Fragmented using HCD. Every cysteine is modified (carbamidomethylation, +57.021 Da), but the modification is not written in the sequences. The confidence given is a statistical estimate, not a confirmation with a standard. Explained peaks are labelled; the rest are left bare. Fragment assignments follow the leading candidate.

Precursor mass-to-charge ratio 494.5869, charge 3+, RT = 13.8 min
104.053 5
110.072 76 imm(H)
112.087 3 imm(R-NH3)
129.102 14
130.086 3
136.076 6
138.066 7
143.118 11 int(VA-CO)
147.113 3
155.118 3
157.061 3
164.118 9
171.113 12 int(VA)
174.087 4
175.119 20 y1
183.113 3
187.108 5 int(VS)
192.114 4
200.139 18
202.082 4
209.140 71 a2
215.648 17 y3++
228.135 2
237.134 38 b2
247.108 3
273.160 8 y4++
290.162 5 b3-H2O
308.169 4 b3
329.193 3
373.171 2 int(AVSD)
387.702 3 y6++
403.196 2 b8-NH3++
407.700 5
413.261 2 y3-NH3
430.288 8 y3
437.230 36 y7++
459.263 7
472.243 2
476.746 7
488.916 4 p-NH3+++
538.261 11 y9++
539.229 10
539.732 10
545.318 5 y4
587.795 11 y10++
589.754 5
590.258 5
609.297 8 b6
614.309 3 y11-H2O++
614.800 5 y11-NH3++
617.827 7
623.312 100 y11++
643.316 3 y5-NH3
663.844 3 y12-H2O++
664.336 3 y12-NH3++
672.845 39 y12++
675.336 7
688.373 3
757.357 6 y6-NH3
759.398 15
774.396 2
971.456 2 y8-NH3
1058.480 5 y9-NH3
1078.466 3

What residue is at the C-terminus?
That is arginine (R).

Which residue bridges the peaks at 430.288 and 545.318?
With a residue mass of 115.027, aspartate (D) matches the gap of 115.030.

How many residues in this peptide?
Peptide length = 13 residues.

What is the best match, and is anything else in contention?
HVAVSDVNDDVRR
How sure: secure